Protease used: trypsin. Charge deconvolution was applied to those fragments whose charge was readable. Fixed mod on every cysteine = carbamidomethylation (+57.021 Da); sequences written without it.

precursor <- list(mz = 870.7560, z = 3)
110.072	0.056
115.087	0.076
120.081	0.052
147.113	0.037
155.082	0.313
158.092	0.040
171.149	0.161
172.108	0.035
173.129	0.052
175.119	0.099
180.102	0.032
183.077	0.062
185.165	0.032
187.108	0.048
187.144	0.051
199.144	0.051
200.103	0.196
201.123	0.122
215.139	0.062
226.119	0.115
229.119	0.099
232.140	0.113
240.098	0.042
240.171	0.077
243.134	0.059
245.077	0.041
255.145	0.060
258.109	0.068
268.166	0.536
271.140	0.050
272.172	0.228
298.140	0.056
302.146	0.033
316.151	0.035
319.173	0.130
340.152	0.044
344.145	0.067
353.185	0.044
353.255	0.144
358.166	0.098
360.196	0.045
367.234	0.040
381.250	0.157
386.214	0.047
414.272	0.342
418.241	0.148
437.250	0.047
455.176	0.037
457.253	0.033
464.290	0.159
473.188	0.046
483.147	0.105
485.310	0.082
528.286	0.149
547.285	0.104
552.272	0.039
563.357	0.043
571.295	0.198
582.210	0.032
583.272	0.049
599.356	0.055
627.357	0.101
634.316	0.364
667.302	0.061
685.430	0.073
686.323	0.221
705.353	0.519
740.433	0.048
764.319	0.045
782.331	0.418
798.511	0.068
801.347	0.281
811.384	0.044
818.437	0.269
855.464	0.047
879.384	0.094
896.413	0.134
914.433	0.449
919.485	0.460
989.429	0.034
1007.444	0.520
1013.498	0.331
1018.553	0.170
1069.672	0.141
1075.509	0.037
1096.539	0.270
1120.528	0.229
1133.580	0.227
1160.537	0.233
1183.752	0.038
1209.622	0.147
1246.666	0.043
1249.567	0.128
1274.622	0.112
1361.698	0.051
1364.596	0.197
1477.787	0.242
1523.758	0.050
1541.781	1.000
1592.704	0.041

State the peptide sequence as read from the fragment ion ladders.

Since the precursor at m/z 870.7560 has charge 3+, its neutral mass is 2609.246 Da.

y series, C-terminal end first, starting from the mass of water plus a proton (19.018):
y1 175.119: +156.101 = R
y2 232.140: +57.021 = G
y3 319.173: +87.033 = S
y4 418.241: +99.068 = V
y5 547.285: +129.044 = E
y6 634.316: +87.031 = S
y7 705.353: +71.037 = A
y8 818.437: +113.084 = L/I
y9 919.485: +101.048 = T
y10 1018.553: +99.068 = V
y11 1133.580: +115.027 = D
y12 1246.666: +113.086 = L/I
y13 1361.698: +115.032 = D
From the end of the y ladder to the whole peptide (MH+): 1248.56 = an unread stretch

Starting from a proton (1.007), the b series reads from the N-terminus:
b2 201.123: +200.116 = a gap, perhaps L/I + S, or T + V
b4 437.250: +236.127 = a gap, perhaps H + V
b6 667.302: +230.052 = perhaps D + D
b7 782.331: +115.029 = D
b8 879.384: +97.053 = P
b9 1007.444: +128.060 = Q
b10 1120.528: +113.084 = L/I
b11 1249.567: +129.039 = E
b12 1364.596: +115.029 = D
b14 1592.704: +228.108 = a gap, perhaps D + L/I, or E + V, or M + P

Combined: [gap 200.116][gap 236.127][gap 230.052]DPQLEDLDVTLASEVSGR. These steps give only the mass of each gap. Each L may be isoleucine.

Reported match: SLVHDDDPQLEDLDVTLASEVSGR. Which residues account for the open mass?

- SL: calculated 200.116, observed 200.116
- VH: calculated 236.127, observed 236.127
- DD: calculated 230.054, observed 230.052
Whole peptide: calculated 2609.246 Da, measured 2609.246.

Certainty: 0.99
Marked peaks: {"imm(H)": 110.07, "y1-NH3": 158.09, "a2": 173.13, "y1": 175.12, "b2": 201.12, "y2": 232.14, "DVT-H2O internal": 298.14, "y3-NH3": 302.15, "DVT internal": 316.15, "y3": 319.17, "DLD internal": 344.15, "y4": 418.24, "b4": 437.25, "EDLD internal": 473.19, "HDDD internal": 483.15, "y5": 547.29, "PQLED internal": 583.27, "y6": 634.32, "b6": 667.30, "y7": 705.35, "b7-H2O": 764.32, "b7": 782.33, "y8": 818.44, "b8": 879.38, "y9": 919.49, "b9-H2O": 989.43, "b9": 1007.44, "y10": 1018.55, "b10": 1120.53, "y11": 1133.58, "y12": 1246.67, "b11": 1249.57, "y13": 1361.70, "b12": 1364.60, "b14": 1592.70}